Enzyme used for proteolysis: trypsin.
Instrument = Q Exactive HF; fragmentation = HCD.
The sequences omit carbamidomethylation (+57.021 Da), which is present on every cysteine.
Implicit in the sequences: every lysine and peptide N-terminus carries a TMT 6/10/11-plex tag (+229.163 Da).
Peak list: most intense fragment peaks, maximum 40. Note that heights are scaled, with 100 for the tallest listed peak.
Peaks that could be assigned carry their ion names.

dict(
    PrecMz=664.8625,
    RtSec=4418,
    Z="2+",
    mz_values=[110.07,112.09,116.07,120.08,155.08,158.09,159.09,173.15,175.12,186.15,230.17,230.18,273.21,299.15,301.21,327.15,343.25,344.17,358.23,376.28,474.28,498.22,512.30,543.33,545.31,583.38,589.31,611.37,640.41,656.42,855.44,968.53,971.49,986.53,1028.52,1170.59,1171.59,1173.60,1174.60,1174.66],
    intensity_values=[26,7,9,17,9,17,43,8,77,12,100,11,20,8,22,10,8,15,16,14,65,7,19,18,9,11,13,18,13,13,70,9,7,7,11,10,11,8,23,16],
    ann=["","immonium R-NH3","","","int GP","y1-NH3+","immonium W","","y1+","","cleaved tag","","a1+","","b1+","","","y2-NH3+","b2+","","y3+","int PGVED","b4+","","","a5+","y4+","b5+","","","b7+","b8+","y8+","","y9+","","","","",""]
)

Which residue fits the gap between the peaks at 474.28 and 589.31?
Peak-to-peak difference 115.03; matches aspartate (D), residue mass 115.03.

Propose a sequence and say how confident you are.
AGPGVEDLWR
ID confidence: very high, 99%
Next best: none close

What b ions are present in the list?
b1, b2, b4, b5, b7 and b8.